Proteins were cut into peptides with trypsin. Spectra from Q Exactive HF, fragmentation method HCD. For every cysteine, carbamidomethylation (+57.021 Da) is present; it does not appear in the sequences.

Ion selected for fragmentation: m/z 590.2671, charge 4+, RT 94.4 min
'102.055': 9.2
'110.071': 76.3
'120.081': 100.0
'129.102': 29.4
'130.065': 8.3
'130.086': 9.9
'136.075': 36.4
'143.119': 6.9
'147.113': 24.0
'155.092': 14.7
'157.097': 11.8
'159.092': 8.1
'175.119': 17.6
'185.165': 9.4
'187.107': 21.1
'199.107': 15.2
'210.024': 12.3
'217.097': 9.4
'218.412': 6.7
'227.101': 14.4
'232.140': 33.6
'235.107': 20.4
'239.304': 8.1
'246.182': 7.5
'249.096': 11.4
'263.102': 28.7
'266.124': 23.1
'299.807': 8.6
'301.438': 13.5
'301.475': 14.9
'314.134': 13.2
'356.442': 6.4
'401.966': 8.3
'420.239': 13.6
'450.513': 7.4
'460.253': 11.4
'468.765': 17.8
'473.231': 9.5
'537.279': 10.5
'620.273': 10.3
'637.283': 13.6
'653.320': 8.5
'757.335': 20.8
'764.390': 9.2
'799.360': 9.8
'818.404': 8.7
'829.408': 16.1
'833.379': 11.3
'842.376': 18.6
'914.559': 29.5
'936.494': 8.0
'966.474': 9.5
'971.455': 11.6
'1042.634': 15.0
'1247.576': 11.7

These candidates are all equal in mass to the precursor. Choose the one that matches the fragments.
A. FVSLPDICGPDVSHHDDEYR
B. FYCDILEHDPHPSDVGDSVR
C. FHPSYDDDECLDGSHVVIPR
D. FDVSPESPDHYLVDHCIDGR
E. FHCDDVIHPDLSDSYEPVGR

Answer: D

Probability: 0.99
What each peak is: immonium F 120.081 | immonium H 110.071 | immonium Y 136.075 | y2 232.140 | b2 263.102 | internal VS 187.107 | y6 757.335 | a2 235.107 | y14++ 842.376 | y1 175.119 | internal PE-CO 199.107 | internal PE 227.101 | y16+++ 637.283 | internal SPE 314.134 | y10 1247.576 | y8 971.455 | y4 460.253 | y14-H2O++ 833.379 | y5 620.273 | immonium E 102.055